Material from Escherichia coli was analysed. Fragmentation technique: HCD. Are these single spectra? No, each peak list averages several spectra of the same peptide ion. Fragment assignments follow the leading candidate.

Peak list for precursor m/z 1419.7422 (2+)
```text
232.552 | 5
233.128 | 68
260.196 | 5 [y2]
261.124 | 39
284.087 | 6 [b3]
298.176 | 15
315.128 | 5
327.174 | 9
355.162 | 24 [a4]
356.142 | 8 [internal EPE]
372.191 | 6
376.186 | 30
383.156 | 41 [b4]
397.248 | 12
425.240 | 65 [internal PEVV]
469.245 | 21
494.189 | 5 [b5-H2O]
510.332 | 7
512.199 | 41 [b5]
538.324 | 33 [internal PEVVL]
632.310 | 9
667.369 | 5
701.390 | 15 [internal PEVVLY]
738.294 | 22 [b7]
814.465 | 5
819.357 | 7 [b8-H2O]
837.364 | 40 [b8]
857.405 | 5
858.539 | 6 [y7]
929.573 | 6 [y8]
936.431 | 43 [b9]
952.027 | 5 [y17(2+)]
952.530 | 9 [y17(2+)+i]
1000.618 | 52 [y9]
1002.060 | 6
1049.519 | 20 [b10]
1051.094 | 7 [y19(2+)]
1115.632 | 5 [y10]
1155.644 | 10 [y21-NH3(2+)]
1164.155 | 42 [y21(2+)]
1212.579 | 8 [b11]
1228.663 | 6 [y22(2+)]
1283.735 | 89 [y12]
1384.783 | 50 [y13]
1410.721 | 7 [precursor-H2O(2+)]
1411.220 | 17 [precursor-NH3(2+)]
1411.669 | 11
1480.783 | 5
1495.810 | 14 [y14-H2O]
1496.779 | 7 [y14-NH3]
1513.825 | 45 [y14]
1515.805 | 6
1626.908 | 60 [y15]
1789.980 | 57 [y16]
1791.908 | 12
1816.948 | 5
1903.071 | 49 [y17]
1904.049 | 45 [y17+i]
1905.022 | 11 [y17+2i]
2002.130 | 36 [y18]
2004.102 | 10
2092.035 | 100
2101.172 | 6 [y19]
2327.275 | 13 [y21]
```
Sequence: E[Glu->pyro-Glu]N[Deamidated]GVEPEVVLYLETPADAATLRDLLK
Conf.: firm, 99%
Mods: cyclisation to pyroglutamate on E1 and deamidation on N2; Molecular formula: C127H204N30O43; Calculated mass: 2837.4699 Da; Bonds covered: 16 of 25; Taxon: Escherichia coli; Order not fixed by the main ion series: E1-G3, P6-E7, P15-A16, T20-L24, L25-K26